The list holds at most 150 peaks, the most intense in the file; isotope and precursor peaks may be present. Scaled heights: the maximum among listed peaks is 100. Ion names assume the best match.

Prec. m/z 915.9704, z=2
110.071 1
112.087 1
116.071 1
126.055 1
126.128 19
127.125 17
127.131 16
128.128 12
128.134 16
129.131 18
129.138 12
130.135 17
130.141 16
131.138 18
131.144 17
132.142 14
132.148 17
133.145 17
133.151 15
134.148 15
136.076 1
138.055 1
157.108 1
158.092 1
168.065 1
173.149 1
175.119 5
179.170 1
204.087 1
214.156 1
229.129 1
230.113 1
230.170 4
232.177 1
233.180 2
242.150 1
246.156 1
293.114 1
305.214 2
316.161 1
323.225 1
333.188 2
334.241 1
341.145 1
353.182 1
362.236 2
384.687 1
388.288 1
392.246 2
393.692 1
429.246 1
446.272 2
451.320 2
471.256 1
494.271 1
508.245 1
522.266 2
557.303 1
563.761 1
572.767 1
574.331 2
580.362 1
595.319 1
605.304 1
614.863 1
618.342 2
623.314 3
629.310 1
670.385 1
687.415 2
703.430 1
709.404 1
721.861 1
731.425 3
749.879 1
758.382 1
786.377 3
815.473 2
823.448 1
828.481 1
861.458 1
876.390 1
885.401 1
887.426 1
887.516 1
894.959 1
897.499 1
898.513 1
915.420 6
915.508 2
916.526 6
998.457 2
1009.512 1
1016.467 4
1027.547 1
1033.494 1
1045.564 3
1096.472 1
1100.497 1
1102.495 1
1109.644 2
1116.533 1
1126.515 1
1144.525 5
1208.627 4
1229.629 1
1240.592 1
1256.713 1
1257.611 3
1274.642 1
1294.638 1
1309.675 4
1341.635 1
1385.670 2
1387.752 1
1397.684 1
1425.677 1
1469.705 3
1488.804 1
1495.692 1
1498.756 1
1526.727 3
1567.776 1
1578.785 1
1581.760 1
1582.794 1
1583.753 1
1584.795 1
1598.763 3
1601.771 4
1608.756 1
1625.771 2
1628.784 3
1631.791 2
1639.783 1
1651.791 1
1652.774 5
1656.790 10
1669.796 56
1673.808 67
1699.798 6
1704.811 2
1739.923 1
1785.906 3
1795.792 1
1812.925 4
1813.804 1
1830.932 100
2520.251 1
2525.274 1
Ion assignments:
m/z 175.12: y(1)
m/z 246.16: y(2)
m/z 333.19: y(3)
m/z 446.27: y(4)
m/z 574.33: y(5)
m/z 687.42: y(6)
m/z 815.47: y(7)
m/z 1045.56: y(9)
m/z 1208.63: y(10)
m/z 1309.68: y(11)
m/z 1469.71: y(12)
m/z 362.24: b(1)
m/z 522.27: b(2)
m/z 623.31: b(3)
m/z 786.38: b(4)
m/z 1016.47: b(6)
m/z 1144.53: b(7)
m/z 1257.61: b(8)
m/z 1385.67: b(9)
m/z 1498.76: b(10)
m/z 157.11: y(1)-H2O
m/z 158.09: y(1)-NH3
m/z 229.13: y(2)-NH3
m/z 316.16: y(3)-NH3
m/z 429.25: y(4)-NH3
m/z 557.30: y(5)-NH3
m/z 670.39: y(6)-NH3
m/z 898.51: y(8)-H2O
m/z 1027.55: y(9)-H2O
m/z 605.30: b(3)-H2O
m/z 998.46: b(6)-H2O
m/z 1126.52: b(7)-H2O
m/z 1240.59: b(8)-NH3
m/z 1567.78: b(11)-H2O
m/z 1639.78: b(12)-NH3
m/z 334.24: a(1)
m/z 494.27: a(2)
m/z 595.32: a(3)
m/z 758.38: a(4)
m/z 1116.53: a(7)
m/z 1830.93: p
m/z 112.09: imm(R-NH3)
m/z 136.08: imm(Y)
m/z 305.21: cleaved tag
m/z 126.13: tag reporter
m/z 127.13: tag reporter
m/z 127.13: tag reporter
m/z 128.13: tag reporter
m/z 128.13: tag reporter
m/z 129.13: tag reporter
m/z 129.14: tag reporter
m/z 130.14: tag reporter
m/z 130.14: tag reporter
m/z 131.14: tag reporter
m/z 131.14: tag reporter
m/z 132.14: tag reporter
m/z 132.15: tag reporter
m/z 133.15: tag reporter
m/z 133.15: tag reporter
m/z 134.15: tag reporter
Rank 1: (tmtpro)-GC(cam)TYETQLQLSAR (prob. 99%)
Modifications: a TMTpro tag on the N-terminus and carbamidomethylation on C2
Monoisotopic mass: 1829.9266 Da
Share of listed intensity explained: 64%
Backbone bonds with an ion: 11 of 12
From protein: SH2 domain containing 5 (Sh2d5, A0A096MJD8)
Protein positions: 314-326
Protein's organism: Rattus norvegicus
Precursor neutral mass: 1829.926 Da

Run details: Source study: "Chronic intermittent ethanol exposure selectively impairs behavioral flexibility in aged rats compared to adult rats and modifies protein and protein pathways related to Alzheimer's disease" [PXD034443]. Species: Rattus norvegicus. Experimental condition: material: hippocampus; time: young adult (8 weeks old at start); tmt mix: ethanol gavage and water gavage rats; fraction: 21. Enzymatic digestion was performed using trypsin. Mass spectrometer: Q Exactive HF.